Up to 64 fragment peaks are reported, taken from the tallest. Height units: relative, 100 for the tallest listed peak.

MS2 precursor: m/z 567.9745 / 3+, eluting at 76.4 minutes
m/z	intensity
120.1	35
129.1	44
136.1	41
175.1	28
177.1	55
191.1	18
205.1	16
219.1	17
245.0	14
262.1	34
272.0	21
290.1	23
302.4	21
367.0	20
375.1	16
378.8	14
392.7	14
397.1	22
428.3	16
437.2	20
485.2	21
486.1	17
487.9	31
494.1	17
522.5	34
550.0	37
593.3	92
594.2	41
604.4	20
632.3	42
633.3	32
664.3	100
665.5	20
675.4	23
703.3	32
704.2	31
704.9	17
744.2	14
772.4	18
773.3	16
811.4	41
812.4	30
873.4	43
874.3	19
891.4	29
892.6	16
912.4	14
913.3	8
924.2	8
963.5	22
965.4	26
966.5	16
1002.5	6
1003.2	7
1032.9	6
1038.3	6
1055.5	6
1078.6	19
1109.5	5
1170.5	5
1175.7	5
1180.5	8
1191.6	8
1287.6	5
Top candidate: GRTVAFASTFAAFLSR [99%]
Modified residues: none | Elemental formula: C78H120N22O21 | Mass error: +1.1 ppm | Intensity explained: 47% | Bond coverage: 10 of 15 | Protein: transketolase (tktl2.L, Q9I8J7) | Protein positions: 383-398 | Neutral mass: 1700.902 Da | Order taken from the database: G1-A5, F10-A11
Peak labels: y1 175.1 | y2 262.1 | y3 375.1 | y5 593.3 | y7 811.4 | y8 912.4 | b5 485.2 | b6 632.3 | b7 703.3 | b9 891.4 | b11 1109.5 | b12 1180.5 | y2-NH3 245.0 | b8-H2O 772.4 | b9-H2O 873.4 | b9-H2O^2+ 437.2 | a7 675.4 | y6 or b13^2+ 664.3 | Imm-F 120.1 | y5 isotope 594.2 | b9-H2O isotope 874.3 | b9 isotope 892.6 | y8 isotope 913.3

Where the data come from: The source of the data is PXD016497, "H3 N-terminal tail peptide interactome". Material from Xenopus laevis was analysed. Sample conditions: material: egg extract; extract: biotinylated H3.3 N-terminal tail peptide pull-down, streptavidin beads. Proteolytic enzyme: trypsin. Peptides were fragmented with HCD and the spectra were recorded on Orbitrap Fusion. Fragments were measured at unit resolution, so match them within 0.5 m/z.